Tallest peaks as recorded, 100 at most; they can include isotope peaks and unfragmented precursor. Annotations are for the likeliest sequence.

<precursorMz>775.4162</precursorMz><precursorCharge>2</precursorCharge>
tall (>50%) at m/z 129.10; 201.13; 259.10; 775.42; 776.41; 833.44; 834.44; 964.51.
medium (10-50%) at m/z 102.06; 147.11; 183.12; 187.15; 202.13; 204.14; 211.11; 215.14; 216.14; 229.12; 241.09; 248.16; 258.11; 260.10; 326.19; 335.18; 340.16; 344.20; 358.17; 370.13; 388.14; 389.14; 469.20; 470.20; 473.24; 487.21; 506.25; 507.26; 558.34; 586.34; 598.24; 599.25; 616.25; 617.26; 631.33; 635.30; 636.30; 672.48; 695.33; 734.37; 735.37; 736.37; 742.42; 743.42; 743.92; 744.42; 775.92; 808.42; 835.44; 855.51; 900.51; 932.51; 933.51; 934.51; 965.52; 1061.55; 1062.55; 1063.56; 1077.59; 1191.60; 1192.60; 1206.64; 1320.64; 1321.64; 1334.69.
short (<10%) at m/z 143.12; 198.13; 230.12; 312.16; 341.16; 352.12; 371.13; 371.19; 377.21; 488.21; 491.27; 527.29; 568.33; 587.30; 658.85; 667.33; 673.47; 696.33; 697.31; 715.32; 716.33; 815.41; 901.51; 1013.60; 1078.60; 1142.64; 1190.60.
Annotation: 147.11 (y1+ +K), 204.14 (y2+ +G), 335.18 (y3+ +M), 491.27 (y5+ +GV), 695.33 (y7+ +GM(ox)), 808.42 (y8+ +I), 964.51 (y10+ +GV), 1077.59 (y11+ +I), 1206.64 (y12+ +E), 1334.69 (y13+ +Q), 216.14 (b2+ +SK), 344.20 (b3+ +Q), 473.24 (b4+ +E), 742.42 (b7+ +IGV), 855.51 (b8+ +I), 129.10 (y1-H2O+), 631.33 (y7-CH4SO+), 744.42 (y8-CH4SO+), 900.51 (y10-CH4SO+), 1013.60 (y11-CH4SO+), 1142.64 (y12-CH4SO+), 658.85 (y13-H2O++), 198.13 (b2-H2O+), 326.19 (b3-H2O+), 743.42 (p-CH4SO++), 775.42 (p++), 102.06 (imm(E)), 696.33 (y7+ M+1), 743.92 (p-CH4SO++ M+1), 775.92 (p++ M+1), 901.51 (y10-CH4SO+ M+1), 965.52 (y10+ M+1), 1078.60 (y11+ M+1)
Putative peptide: SKQEIGVIGM(ox)GVMGK [confident]
Calculated mass: 1548.8004 Da | Precursor mass error: +11.3 ppm | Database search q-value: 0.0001 | Neutral mass: 1548.818 Da

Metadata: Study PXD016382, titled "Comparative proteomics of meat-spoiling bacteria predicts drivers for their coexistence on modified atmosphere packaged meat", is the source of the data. Conditions of this sample: material: bacterial cells; medium: meat simulation medium; time: exponential growth phase. Protease used: trypsin. Acquisition details: instrument Q Exactive HF-X, fragmentation HCD.